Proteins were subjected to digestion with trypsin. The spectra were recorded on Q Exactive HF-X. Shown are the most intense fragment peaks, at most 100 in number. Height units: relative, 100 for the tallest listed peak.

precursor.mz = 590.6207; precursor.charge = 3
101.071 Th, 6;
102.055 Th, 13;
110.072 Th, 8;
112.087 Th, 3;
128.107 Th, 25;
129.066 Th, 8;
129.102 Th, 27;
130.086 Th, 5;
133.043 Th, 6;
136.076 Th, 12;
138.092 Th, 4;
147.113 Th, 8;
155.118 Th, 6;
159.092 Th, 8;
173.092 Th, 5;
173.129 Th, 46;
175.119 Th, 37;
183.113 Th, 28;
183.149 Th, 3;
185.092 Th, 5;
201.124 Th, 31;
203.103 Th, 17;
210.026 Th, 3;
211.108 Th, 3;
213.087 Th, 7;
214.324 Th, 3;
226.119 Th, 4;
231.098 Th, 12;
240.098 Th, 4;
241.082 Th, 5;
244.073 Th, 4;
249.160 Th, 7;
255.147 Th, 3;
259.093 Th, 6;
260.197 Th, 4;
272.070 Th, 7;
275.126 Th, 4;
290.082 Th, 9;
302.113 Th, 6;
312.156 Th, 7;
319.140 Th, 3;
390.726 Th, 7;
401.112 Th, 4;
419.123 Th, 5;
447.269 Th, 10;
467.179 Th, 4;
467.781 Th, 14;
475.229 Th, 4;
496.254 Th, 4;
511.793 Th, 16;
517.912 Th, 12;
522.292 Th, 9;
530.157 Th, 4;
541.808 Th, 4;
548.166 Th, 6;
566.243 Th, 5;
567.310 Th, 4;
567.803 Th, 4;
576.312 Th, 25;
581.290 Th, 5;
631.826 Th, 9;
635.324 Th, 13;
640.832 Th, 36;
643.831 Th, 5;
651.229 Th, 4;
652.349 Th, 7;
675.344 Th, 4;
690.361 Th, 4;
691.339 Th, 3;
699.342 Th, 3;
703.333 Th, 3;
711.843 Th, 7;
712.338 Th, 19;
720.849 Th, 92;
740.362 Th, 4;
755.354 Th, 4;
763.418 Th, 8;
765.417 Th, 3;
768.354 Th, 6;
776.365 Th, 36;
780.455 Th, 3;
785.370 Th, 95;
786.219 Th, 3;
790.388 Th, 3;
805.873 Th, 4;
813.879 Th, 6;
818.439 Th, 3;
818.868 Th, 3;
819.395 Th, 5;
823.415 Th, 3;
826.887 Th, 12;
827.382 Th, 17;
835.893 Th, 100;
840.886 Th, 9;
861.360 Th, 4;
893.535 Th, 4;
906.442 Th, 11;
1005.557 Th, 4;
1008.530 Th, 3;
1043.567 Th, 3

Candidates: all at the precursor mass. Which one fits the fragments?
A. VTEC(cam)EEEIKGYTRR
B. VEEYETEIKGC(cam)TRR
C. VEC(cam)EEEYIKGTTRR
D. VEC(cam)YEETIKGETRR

Answer: A
Matched b and y ion counts: 13 for A, 2 for B, 2 for C and 2 for D.

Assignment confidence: secure
Peak annotations: 835.893 [y13++]; 785.370 [y12++]; 720.849 [y11++]; 173.129 [a2]; 175.119 [y1]; 640.832 [y10++]; 776.365 [y12-H2O++]; 201.124 [b2]; 183.113 [b2-H2O]; 576.312 [y9++]; 712.338 [y11-NH3++]; 827.382 [y13-NH3++]; 203.103 [internal TE-CO]; 511.793 [y8++]; 102.055 [Imm-E]; 635.324 [y5-NH3]; 826.887 [y13-H2O++]; 231.098 [internal TE]; 136.076 [Imm-Y]; 447.269 [y7++]; 290.082 [internal EC(cam)]; 631.826 [y10-H2O++]; 763.418 [y6-NH3]; 652.349 [y5]; 272.070 [internal EC(cam)-H2O]; 213.087 [internal TE-H2O]; 711.843 [y11-H2O++]; 312.156 [b3-H2O]; 390.726 [y6++]; 548.166 [internal EC(cam)EE]; 133.043 [Imm-C(cam)]; 259.093 [internal EE]; 419.123 [internal EC(cam)E]; 241.082 [internal EE-H2O]; 1005.557 [y8-NH3]; 401.112 [internal EC(cam)E-H2O]; 567.310 [y9-H2O++]; 567.803 [y9-NH3++]; 893.535 [y7]; 112.087 [Imm-R-NH3]; 780.455 [y6]